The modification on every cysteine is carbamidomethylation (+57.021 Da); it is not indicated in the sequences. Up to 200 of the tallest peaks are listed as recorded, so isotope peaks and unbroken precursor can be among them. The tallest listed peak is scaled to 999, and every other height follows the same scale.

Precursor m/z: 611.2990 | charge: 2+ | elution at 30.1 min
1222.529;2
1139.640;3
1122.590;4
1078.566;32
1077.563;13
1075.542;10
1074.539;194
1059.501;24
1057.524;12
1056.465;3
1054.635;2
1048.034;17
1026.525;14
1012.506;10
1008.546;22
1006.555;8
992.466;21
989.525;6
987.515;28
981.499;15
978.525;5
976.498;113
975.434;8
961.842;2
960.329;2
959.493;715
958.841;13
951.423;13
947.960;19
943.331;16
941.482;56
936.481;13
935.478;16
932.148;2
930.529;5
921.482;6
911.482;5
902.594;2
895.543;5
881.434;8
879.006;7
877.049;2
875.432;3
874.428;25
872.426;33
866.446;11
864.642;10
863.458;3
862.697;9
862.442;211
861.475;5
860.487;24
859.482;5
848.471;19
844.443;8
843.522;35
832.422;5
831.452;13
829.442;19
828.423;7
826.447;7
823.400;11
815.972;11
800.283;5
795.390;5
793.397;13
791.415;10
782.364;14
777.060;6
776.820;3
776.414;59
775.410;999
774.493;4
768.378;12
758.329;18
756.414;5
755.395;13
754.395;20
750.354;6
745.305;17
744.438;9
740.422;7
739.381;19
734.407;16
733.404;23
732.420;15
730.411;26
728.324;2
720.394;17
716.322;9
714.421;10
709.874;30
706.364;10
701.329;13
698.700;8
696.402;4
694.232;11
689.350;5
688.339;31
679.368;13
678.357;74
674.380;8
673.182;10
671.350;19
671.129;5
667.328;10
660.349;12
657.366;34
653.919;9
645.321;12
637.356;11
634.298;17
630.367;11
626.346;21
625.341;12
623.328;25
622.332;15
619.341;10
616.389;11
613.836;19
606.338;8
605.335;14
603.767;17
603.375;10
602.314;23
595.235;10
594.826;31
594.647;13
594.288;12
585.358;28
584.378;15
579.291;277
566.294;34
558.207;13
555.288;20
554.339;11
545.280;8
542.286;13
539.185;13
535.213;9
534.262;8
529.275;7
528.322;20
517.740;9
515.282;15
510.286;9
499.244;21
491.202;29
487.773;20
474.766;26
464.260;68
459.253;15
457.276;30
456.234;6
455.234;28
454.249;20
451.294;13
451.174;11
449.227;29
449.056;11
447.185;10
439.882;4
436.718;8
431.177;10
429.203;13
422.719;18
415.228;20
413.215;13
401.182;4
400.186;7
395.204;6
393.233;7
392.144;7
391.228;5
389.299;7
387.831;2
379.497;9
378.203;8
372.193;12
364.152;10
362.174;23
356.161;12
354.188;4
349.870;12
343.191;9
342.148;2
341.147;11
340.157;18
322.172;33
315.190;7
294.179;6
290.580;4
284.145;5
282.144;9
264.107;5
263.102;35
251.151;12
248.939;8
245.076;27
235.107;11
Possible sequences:
1) N[Deamidated]FPSPVDAAFR [0.95]
Error: +0.7 ppm; Share of listed intensity explained: 50%; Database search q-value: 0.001; Precursor neutral mass: 1220.583 Da
Labelled peaks:
* 235.107 = a2
* 263.102 = b2
* 264.107 = b2+i
* 282.144 = int PSP
* 422.719 = y8-18^2
* 447.185 = b4
* 464.260 = y4
* 579.291 = y5
* 660.349 = y6-18
* 678.357 = y6
* 758.329 = b7
* 775.410 = y7
* 776.414 = y7+i
* 862.442 = y8
* 941.482 = y9-18
* 959.493 = y9

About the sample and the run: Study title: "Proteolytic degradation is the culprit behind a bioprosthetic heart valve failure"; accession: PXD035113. Organism of origin: Homo sapiens. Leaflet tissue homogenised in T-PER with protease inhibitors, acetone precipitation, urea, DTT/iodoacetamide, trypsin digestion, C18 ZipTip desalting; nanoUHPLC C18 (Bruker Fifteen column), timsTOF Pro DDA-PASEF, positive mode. Protease used: trypsin.